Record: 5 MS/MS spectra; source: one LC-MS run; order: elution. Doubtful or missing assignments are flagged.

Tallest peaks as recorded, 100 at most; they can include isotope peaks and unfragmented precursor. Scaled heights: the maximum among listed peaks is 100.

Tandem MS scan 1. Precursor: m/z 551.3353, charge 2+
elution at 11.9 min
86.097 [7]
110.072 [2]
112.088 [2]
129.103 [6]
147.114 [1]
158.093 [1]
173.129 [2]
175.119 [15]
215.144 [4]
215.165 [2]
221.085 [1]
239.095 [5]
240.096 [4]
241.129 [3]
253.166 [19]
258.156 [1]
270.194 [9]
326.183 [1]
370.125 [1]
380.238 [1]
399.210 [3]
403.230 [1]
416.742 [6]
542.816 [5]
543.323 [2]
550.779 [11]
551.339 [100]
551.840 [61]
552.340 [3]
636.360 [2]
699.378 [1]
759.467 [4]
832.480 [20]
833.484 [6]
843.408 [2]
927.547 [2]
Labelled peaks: 86.097 (imm. L/I), 110.072 (imm. H), 112.088 (imm. R-17), 158.093 (y1-17), 175.119 (y1), 253.166 (b2-17), 270.194 (b2), 326.183 (y3-17), 380.238 (b7^2), 416.742 (y8^2), 542.816 (parent-17^2), 543.323 (parent-17^2 M+1), 551.339 (parent^2), 551.840 (parent^2 M+1), 552.340 (parent^2 M+2), 636.360 (y6), 759.467 (b7), 832.480 (y8), 833.484 (y8 M+1), 927.547 (b9)
Match: LRPVVGHPAR - medium

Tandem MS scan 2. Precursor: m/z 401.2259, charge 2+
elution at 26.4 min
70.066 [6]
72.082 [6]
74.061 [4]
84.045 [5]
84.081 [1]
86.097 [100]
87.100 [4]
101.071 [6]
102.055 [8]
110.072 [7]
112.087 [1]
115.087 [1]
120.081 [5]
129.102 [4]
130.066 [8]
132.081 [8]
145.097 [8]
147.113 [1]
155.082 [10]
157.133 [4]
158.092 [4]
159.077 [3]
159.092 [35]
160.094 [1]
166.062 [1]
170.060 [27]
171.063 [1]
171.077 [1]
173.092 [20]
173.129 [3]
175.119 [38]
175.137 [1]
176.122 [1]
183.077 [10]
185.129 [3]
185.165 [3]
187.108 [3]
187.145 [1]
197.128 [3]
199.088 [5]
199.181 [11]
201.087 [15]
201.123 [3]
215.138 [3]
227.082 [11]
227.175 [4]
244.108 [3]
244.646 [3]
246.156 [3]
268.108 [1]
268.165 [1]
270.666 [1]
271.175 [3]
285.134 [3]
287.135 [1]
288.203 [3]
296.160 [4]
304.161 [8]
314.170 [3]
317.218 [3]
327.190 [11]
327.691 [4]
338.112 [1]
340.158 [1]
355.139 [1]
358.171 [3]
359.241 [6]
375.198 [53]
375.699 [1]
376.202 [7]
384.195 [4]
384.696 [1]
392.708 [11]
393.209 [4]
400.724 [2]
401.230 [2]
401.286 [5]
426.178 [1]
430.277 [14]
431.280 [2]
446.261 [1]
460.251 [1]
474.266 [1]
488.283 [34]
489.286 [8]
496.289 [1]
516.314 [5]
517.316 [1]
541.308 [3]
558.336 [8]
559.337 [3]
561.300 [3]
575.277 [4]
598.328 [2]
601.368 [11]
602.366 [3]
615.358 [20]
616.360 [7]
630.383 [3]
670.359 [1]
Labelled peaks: 84.045 (imm. E-18), 86.097 (imm. L/I), 87.100 (imm. L/I M+1), 102.055 (a1), 112.087 (imm. R-17), 157.133 (int(AL-28)), 158.092 (y1-17), 173.092 (a2), 175.119 (y1), 176.122 (y1 M+1), 183.077 (b2-18), 185.129 (int(AL)), 199.181 (int(LL-28)), 201.087 (b2), 227.175 (int(LL)), 244.646 (y4^2), 287.135 (y2-17), 296.160 (b3-18), 304.161 (y2), 314.170 (b3), 358.171 (y3-17), 375.198 (y3), 376.202 (y3 M+1), 392.708 (parent-17^2), 393.209 (parent-17^2 M+1), 401.230 (parent^2), 488.283 (y4), 489.286 (y4 M+1), 601.368 (y5), 602.366 (y5 M+1)
Match: EALLAER - medium

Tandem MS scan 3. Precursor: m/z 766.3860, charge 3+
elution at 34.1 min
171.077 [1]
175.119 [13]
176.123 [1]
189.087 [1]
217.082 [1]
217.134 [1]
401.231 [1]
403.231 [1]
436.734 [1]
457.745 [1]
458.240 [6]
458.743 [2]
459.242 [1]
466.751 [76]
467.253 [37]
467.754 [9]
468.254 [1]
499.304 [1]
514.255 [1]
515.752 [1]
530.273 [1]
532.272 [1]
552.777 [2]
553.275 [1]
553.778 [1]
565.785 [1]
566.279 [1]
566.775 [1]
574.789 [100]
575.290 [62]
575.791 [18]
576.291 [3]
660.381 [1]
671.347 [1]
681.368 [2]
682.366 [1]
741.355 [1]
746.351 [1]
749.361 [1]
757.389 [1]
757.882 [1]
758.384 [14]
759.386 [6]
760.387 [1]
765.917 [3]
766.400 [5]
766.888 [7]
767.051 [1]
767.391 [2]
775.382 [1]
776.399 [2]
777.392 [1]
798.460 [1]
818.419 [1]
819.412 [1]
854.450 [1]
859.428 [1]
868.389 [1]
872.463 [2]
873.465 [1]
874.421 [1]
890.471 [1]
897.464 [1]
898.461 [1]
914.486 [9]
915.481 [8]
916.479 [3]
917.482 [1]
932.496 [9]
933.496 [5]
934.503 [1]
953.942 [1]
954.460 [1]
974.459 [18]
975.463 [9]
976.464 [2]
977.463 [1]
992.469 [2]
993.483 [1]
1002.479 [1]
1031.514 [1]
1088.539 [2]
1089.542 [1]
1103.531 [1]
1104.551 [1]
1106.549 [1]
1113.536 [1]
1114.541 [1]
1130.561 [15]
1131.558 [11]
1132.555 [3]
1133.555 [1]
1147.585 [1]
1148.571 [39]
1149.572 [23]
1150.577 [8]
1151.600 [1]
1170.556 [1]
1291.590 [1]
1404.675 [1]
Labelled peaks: nothing assigned
Match: none found

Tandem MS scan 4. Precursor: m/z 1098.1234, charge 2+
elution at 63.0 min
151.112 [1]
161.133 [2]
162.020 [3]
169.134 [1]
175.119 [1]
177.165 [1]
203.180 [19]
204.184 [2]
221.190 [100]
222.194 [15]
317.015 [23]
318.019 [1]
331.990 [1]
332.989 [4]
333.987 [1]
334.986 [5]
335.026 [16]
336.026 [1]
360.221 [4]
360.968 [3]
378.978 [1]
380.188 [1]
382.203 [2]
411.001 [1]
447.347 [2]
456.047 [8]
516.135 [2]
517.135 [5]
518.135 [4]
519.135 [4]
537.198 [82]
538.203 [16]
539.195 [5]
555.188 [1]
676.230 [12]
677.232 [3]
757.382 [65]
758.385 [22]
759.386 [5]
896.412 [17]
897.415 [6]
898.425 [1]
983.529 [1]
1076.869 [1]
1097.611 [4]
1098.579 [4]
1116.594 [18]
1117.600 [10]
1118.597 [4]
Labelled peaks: nothing assigned
Match: unidentified

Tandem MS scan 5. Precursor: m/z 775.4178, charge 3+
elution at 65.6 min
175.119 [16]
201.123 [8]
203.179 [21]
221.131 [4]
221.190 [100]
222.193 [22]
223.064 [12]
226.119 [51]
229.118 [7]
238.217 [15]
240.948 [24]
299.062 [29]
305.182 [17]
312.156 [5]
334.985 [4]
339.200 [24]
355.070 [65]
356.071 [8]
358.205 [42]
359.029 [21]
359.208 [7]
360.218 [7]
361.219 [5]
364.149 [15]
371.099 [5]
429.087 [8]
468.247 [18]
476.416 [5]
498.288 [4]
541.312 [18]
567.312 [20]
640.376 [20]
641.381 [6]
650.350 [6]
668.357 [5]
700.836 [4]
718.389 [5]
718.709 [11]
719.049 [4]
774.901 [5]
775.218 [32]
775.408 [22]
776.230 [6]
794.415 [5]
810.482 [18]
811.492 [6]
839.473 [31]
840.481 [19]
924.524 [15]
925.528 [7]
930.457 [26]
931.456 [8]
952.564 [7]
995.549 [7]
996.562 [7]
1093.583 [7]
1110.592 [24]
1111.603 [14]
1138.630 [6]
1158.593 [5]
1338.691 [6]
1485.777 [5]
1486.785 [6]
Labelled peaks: nothing assigned
Match: no peptide assigned
Some peaks fit a peptide that may have been co-isolated: GLPQIEVTFDIDANGIVHVSAK (3+), giving 305.182 (y3), 541.312 (y5), 640.376 (y6), 810.482 (y8), 924.524 (y9), 1110.592 (y11), 1485.777 (y14)

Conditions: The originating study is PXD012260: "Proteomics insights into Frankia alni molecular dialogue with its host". Organism of origin: Frankia alni ACN14a. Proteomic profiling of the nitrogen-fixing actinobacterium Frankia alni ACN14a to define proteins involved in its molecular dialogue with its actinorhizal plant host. Sample details: strain: ACN14a. Proteins were digested with trypsin. The experiment used Q Exactive as its mass spectrometer.